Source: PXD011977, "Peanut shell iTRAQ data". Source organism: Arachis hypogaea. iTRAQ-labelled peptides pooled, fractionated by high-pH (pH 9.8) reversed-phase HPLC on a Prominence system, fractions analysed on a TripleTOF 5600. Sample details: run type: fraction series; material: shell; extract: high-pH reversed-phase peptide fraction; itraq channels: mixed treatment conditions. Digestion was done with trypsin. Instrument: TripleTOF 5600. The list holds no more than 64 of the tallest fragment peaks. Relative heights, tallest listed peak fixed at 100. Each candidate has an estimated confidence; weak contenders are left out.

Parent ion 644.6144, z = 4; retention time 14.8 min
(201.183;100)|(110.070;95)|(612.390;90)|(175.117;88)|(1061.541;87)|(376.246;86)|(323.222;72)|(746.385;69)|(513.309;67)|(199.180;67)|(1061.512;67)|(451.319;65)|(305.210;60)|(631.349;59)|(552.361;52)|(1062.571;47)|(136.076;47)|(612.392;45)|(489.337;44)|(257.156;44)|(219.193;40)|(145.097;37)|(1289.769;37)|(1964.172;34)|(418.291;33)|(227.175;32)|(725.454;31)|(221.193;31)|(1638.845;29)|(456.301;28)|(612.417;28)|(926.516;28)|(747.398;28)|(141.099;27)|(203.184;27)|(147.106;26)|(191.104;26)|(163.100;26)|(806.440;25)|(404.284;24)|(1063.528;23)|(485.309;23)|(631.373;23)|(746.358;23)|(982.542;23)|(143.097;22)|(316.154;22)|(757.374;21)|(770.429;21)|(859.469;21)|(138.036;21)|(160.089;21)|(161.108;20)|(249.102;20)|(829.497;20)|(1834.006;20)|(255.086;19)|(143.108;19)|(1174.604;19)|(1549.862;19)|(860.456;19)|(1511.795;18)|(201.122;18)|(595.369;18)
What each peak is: y1 = 175.117; y9 = 1061.541; y10 = 1174.604; b1 = 376.246; b2 = 513.309; b2²⁺ = 257.156; a2 = 485.309; immonium H = 110.070; intact tag = 305.210
What it could be:
1. [+304.2054]-AHDLDLK[+304.2054]ISPFEANIQR | 0.90
Modified residues: an iTRAQ 8-plex tag on the N-terminus and an iTRAQ 8-plex tag on K7
Elemental formula: C101[13C]14H187N31[15N]2O33
Theoretical neutral mass: 2574.4379 Da
Backbone bonds with an ion: 5 of 16
Protein: Suppressor of forked domain-containing protein (Ahy_B03g061652, A0A444ZRE9)
Protein positions: 251-267
Taxon: Arachis hypogaea
Precursor neutral mass: 2574.428 Da